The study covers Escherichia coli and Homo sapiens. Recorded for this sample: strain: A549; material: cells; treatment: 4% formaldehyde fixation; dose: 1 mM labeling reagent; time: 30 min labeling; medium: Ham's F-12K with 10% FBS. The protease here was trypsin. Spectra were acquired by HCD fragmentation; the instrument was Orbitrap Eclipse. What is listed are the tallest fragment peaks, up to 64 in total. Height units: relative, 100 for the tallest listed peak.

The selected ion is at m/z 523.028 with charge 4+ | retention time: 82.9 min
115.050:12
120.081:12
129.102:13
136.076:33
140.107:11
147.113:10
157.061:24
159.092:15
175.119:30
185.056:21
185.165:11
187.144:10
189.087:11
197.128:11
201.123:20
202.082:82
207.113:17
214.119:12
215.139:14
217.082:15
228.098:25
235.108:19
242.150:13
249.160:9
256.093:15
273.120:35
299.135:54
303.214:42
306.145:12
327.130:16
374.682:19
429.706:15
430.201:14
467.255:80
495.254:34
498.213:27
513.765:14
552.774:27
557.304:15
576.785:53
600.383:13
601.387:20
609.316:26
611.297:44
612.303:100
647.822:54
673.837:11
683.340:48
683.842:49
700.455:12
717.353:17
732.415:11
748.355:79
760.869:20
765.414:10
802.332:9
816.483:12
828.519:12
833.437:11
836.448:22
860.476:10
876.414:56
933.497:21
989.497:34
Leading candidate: QLLTLSSELSQARDEN(deam)KR
Confidence in the match: strong
Formula: C86H149N27O33
Theoretical neutral mass: 2088.0811 Da
Cleavages seen: 8 of 17
Organism: Homo sapiens
Observed mass: 2088.083 Da
Ion assignments: 175.12 y1, 242.15 b2, 303.21 y2, 552.77 y9++, 609.32 y10++, 673.84 y11++, 717.35 y12++, 760.87 y13++